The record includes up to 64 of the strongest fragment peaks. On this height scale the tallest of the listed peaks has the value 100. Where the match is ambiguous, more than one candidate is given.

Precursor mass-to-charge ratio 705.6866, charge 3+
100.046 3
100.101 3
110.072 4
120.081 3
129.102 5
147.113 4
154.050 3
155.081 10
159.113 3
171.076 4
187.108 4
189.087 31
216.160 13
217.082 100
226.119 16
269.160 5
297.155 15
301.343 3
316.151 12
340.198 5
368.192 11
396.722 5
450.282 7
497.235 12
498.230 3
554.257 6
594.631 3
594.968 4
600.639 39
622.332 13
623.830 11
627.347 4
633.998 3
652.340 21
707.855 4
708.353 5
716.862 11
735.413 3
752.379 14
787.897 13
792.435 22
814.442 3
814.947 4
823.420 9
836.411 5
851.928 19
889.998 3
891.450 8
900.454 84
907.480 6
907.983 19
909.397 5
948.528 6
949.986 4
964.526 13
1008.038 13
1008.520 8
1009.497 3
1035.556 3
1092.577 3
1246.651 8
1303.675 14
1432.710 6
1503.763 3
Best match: AAQQAASSSGQGQQAQTPTGIK (0.60); else something unlisted (0.40)
Observed mass: 2114.038 Da
Assignments: 129.102 y1-H2O+; 147.113 y1+; 159.113 y3++; 787.897 y16++; 823.420 y17++

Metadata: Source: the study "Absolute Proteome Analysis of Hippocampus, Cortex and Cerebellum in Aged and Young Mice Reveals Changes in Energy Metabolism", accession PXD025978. The analysed material came from Mus musculus. Sample conditions: strain: C57BL/10J; extract: SDS lysate, MED FASP LysC and trypsin digest. Protein digestion was performed with trypsin. For these measurements the instrument was Q Exactive HF and fragmentation was done by HCD.